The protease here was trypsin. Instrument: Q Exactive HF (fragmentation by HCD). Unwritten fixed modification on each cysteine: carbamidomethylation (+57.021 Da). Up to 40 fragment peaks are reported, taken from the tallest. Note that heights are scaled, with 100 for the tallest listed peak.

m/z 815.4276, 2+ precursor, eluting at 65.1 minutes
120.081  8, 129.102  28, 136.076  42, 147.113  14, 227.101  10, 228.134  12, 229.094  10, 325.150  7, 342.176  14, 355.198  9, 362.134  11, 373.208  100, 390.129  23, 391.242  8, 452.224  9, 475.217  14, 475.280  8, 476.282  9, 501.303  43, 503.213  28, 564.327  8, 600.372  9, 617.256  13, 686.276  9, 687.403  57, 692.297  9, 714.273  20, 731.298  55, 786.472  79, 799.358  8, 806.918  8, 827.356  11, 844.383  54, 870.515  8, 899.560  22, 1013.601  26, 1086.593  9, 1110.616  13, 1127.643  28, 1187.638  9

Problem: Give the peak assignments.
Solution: {"y_1 +K": 147.113, "y_3 +PE": 373.208, "y_4 +K": 501.303, "y_5 +V": 600.372, "y_6 +S": 687.403, "y_7 +V": 786.472, "y_8 +I": 899.560, "y_9 +N": 1013.601, "y_10 +N": 1127.643, "y_10++": 564.327, "b_3 +[Gln->pyro-Glu]-QDY": 390.129, "b_4 +L": 503.213, "b_5 +N": 617.256, "b_6 +N": 731.298, "b_7 +I": 844.383, "y_1-H2O": 129.102, "y_3-H2O": 355.198, "y_10-NH3": 1110.616, "b_6-NH3": 714.273, "b_7-NH3": 827.356, "a_3": 362.134, "a_4": 475.217, "precursor-NH3++": 806.918, "internal-PE": 227.101, "internal-LN": 228.134, "internal-NN": 229.094, "internal-LNN": 342.176, "immonium Y": 136.076}

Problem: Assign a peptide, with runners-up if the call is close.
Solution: [Gln->pyro-Glu]-QDYLNNIVSVKPEK (confidence 0.99)

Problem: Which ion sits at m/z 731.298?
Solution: The signal at m/z 731.298 is annotated b_6: the first 6 residues (QDYLNN), charge 1+.

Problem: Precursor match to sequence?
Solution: Calculated m/z 815.4278 implies an error of -0.2 ppm.